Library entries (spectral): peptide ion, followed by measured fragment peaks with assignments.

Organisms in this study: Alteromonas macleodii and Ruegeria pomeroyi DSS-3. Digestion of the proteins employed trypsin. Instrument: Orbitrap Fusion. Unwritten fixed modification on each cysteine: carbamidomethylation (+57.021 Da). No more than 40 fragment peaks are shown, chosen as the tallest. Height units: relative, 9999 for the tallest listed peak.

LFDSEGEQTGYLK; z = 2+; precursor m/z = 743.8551
169.10 803; 175.12 900
204.13 1111; 205.10 1035
219.15 6938; 233.16 9999 [a2]
244.09 887; 247.14 1550
252.11 965; 260.20 1391 [y2]
261.16 2497 [b2]; 263.10 1216 [internal FD]
275.17 1477; 304.17 1059
314.10 802; 374.24 785
376.19 1539 [b3]; 423.26 773 [y3]
480.28 2026 [y4]; 488.28 1128
581.33 1993 [y5]; 625.34 976
667.28 964; 668.28 1040
695.27 1395; 696.28 1471
709.39 1188 [y6]; 803.37 1120
838.43 797 [y7]; 895.45 4511 [y8]
989.98 1219; 1024.49 1390 [y9]
1111.52 3269 [y10]; 1208.54 898 [y11-H2O]
1226.55 5746 [y11]; 1282.69 918
1283.69 2304; 1284.70 2673
1354.62 790; 1373.62 956 [y12]
Confidence: very high

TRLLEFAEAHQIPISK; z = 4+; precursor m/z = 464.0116
157.13 2279; 158.09 2749
169.10 6821; 171.11 2954
175.12 9999; 183.15 2983
201.09 2448; 201.12 3923
217.14 2385; 234.14 8612 [y2]
240.13 5981; 241.13 4057 [b2-NH3]
242.15 2435; 255.14 3183
258.16 6371 [b2]; 272.17 2514
291.67 6489; 311.17 5205
371.24 6240 [b3]; 382.21 3310
388.26 2507; 390.21 4978 [b10^3]
411.75 2927 [y7^2]; 414.25 5654
444.28 7568 [y4]; 456.33 3842 [a4]
459.26 4008; 479.26 3051
484.33 7392 [b4]; 485.27 4855
503.29 5903; 547.30 3095 [y10^2]
550.30 3103; 557.25 3034
582.34 6552; 585.37 2514 [a5]
613.37 8251 [b5]; 650.32 3496
750.42 4960; 959.48 3413
Confidence: very high